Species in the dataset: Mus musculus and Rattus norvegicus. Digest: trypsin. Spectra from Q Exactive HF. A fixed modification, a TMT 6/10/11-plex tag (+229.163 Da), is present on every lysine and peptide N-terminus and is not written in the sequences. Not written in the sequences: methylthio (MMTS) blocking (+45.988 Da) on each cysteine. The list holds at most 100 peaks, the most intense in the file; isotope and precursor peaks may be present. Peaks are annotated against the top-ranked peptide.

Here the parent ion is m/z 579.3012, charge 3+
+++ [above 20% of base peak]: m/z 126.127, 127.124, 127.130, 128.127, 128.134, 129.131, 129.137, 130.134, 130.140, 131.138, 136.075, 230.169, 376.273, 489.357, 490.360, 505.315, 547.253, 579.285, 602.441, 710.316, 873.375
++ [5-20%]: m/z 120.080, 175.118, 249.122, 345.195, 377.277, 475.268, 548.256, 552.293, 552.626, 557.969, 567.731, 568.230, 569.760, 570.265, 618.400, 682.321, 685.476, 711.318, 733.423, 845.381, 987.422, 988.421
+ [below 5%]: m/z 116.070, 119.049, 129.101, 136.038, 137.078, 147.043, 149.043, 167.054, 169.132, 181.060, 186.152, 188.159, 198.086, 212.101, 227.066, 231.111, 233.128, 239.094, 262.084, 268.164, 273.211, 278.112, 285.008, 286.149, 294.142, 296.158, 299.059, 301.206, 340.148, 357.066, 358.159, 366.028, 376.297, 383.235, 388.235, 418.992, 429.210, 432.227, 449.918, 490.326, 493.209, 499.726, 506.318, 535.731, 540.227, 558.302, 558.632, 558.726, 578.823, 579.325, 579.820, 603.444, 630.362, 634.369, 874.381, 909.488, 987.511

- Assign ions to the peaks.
  - y(1), 376.273
- b(3), 547.253
- y(2), 489.357
- immonium Y, 136.075
- b(4), 710.316
- intact tag, 230.169
- tag reporter, 130.140
- tag reporter, 131.138
- tag reporter, 129.137
- tag reporter, 128.134
- tag reporter, 128.127
- tag reporter, 126.127
- tag reporter, 129.131
- tag reporter, 127.124
- tag reporter, 127.130
- tag reporter, 130.134
- b(5), 873.375
- y(3), 602.441
- y(2) 13C, 490.360
- b(3) 13C, 548.256
- b(4) 13C, 711.318
- b(6), 987.422
- a(4), 682.321
- b(1), 345.195
- prec-CH4SO^3, 557.969
- y(1) 13C, 377.277
- a(5), 845.381
- b(6) 13C, 988.421
- y(4)-CH4SO, 685.476
- int(NM[Oxidation]), 262.084
- b(2), 432.227
- int(YN), 278.112
- b(5) 13C, 874.381
- prec-CH4SO^3 13C, 558.302
- immonium Y 13C, 137.078
- y(3) 13C, 603.444
- prec-CH4SO^3 13C2, 558.632

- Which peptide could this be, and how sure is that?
  DSDYYNM[Oxidation]LLK
How sure: 0.99

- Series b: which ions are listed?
  b1, b2, b3, b4, b5 and b6.

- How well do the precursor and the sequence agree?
  The calculated value is m/z 579.3041, and the resulting error is -5.0 ppm.

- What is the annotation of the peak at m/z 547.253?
  The peak at m/z 547.253 comes from b(3), that is, the first 3 residues (DSD), charge 1+.

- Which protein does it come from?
  AP-2 complex subunit beta (Ap2b1, Q9DBG3, Mus musculus), residues 273 to 282 (other genes whose proteins hold it: 1).